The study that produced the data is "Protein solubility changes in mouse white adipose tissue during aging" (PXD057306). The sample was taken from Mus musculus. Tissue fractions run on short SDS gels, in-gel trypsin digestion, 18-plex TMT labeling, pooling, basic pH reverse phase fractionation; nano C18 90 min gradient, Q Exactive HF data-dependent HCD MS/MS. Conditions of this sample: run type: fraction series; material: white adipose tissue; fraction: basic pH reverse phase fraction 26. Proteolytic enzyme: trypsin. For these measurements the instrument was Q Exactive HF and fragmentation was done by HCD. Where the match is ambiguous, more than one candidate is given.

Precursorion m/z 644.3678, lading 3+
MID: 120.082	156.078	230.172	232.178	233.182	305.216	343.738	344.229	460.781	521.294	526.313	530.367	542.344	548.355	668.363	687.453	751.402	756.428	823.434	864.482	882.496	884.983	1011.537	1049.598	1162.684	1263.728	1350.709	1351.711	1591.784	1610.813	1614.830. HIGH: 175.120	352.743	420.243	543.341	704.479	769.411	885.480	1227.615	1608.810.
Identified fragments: 175.120 y1 +R, 704.479 y3 +PK(+304.21), 352.743 y3^2, 460.781 y5^2 +TD, 1049.598 y6 +E, 1162.684 y7 +I, 1263.728 y8 +T, 756.428 y10^2 +TF, 420.243 b1 +(+304.21)-D, 521.294 b2 +T, 668.363 b3 +F, 769.411 b4 +T, 882.496 b5 +I, 1011.537 b6 +E, 1227.615 b8 +TD, 687.453 y3-NH3, 344.229 y3-NH3^2, 751.402 b4-H2O, 864.482 b5-H2O, 530.367 PK(+304.21) internal, 120.082 immonium F, 305.216 tag ion
Top hit: (+304.21)-DTFTIETDPK(+304.21)R
ID confidence: 0.99
Modifications: a TMTpro tag on the N-terminus and a TMTpro tag on K10 | Chemical formula: C73[13C]14H141N17[15N]4O27 | Calculated mass: 1930.0657 Da | Share of listed intensity explained: 63% | Backbone bonds with an ion: 8 of 10 | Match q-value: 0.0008 | Protein's organism: Mus musculus